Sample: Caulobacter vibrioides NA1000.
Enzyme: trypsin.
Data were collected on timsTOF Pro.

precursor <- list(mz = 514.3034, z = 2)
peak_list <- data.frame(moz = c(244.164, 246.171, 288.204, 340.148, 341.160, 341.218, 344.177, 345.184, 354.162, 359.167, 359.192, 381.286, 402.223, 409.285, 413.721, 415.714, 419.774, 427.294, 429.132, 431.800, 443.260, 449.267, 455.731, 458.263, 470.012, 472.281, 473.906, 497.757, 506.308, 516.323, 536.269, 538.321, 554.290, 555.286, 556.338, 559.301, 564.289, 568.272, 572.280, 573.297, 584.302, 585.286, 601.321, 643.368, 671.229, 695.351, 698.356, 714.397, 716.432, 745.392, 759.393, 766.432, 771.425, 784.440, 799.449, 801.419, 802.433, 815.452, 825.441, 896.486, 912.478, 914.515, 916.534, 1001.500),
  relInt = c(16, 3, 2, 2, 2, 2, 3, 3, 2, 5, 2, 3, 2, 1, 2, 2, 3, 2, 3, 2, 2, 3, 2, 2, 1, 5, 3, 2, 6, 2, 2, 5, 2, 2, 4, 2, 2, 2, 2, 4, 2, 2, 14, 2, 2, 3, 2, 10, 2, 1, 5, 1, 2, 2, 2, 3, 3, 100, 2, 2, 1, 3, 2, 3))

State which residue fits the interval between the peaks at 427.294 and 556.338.
A difference of 129.044 is observed; it matches glutamate (E), residue mass 129.043.

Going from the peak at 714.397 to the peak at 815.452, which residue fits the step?
The interval measures 101.055 and matches threonine (T), residue mass 101.048.

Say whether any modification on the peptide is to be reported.
None.

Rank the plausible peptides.
1. LVTLELDPK (99%)

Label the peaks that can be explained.
y2 (244.164), y3 (359.192), b4-H2O (409.285), b4 (427.294), y4 (472.281), b5-H2O (538.321), b5 (556.338), y5-NH3 (584.302), y5 (601.321), y6 (714.397), b7-H2O (766.432), b7 (784.440), y7 (815.452), y8 (914.515)